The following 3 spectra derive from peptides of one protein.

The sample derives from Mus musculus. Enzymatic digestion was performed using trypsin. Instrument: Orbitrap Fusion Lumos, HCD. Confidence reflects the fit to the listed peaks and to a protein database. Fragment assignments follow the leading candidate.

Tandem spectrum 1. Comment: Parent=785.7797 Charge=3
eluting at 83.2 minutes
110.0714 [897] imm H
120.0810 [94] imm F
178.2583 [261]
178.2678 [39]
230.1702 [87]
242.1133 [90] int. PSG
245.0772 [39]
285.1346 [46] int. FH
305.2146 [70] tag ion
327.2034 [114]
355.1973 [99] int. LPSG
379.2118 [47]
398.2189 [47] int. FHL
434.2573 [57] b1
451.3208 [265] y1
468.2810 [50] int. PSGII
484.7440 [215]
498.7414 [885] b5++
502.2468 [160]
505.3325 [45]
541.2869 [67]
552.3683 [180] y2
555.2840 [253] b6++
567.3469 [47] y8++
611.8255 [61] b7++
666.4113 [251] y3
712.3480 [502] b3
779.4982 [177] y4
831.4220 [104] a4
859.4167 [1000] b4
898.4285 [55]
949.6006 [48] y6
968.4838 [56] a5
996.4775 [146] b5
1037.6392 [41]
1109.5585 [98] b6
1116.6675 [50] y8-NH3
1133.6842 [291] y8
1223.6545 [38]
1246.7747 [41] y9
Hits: {"[TMTpro]-EYDFHLLPSGIINTK[TMTpro]": "99%"}

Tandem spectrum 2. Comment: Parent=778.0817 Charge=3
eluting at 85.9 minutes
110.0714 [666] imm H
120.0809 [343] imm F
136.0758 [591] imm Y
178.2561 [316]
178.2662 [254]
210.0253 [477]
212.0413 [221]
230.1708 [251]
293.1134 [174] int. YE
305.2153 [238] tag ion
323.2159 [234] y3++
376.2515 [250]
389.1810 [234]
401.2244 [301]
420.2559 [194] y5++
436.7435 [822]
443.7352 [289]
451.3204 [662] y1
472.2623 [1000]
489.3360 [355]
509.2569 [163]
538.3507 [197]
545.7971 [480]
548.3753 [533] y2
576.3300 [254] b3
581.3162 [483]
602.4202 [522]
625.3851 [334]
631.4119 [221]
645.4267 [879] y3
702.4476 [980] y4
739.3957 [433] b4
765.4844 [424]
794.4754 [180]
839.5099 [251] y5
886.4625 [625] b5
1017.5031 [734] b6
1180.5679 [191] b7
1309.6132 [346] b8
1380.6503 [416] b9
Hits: {"[TMTpro]-DGVYFMYEALHGPPK[TMTpro]": "99%"}

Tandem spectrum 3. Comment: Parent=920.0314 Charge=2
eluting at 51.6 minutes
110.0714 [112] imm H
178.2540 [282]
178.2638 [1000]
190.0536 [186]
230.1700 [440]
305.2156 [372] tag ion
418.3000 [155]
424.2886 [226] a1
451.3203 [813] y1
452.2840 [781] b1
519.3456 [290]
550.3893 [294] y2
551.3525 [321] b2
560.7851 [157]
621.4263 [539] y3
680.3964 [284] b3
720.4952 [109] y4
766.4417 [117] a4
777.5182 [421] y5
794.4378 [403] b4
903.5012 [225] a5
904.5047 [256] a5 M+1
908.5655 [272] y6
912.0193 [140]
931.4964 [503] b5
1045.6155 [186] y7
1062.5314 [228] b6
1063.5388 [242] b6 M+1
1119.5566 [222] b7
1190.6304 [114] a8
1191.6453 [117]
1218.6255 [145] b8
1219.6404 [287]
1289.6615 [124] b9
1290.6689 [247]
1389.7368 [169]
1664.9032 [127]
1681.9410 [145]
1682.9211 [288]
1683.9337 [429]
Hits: {"[TMTpro]-FVENHMGVAVK[TMTpro]": "99%"}

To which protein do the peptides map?
Adenylosuccinate synthetase isozyme 1 (Adss1, P28650).

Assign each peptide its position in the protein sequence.
EYDFHLLPSGIINTK (79-93), DGVYFMYEALHGPPK (234-248), FVENHMGVAVK (432-442).

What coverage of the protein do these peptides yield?
41 of 457 residues covered (9%).